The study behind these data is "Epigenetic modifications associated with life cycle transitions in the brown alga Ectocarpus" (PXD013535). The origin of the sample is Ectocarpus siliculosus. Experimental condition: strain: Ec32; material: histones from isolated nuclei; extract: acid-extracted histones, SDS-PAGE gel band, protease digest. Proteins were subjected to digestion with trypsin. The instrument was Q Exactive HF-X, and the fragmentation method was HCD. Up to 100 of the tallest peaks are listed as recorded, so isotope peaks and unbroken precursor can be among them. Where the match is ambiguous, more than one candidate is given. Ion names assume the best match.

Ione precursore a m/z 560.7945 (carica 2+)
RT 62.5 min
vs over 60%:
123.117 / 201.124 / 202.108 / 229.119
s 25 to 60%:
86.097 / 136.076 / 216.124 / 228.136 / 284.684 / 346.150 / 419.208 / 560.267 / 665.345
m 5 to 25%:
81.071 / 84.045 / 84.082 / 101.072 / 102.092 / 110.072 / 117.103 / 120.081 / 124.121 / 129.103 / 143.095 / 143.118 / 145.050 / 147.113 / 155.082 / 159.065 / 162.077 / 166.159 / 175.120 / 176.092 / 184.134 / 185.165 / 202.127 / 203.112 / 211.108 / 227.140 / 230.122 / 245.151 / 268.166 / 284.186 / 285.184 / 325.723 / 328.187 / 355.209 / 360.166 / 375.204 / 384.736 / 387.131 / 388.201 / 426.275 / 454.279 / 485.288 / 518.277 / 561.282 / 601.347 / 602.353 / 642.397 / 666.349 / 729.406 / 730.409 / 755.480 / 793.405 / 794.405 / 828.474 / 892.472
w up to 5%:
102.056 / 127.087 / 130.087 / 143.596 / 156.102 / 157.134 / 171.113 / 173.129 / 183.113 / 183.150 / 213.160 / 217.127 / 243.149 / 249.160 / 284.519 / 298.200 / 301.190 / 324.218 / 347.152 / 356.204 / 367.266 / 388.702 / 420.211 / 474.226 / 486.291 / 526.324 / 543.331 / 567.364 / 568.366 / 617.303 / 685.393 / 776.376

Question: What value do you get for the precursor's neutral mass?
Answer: The expression (m/z − 1.00728) × 2 evaluates to 1119.574 Da.

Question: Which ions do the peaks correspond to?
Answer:
mz,ion
84.045,immonium Q-NH3
86.097,immonium L/I
101.072,immonium Q
120.081,immonium F
175.120,y1
201.124,a2
202.127,a2 13C
211.108,b2-H2O
229.119,b2
230.122,b2 13C
328.187,b3
355.209,y3-CH4SO
375.204,VQF internal
419.208,y3
420.211,y3 13C
454.279,y4-CH4SO
518.277,y4
601.347,y5-CH4SO
602.353,y5-CH4SO 13C
665.345,y5
666.349,y5 13C
729.406,y6-CH4SO
730.409,y6-CH4SO 13C
776.376,y6-NH3
793.405,y6
794.405,y6 13C
828.474,y7-CH4SO
892.472,y7

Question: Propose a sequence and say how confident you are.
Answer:
#1 DIVQFVPM(+15.99)R, probability 0.99

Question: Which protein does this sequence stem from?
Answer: N/a (Copine, D7FXN0), residues 492 to 500 (shared; other genes: 1).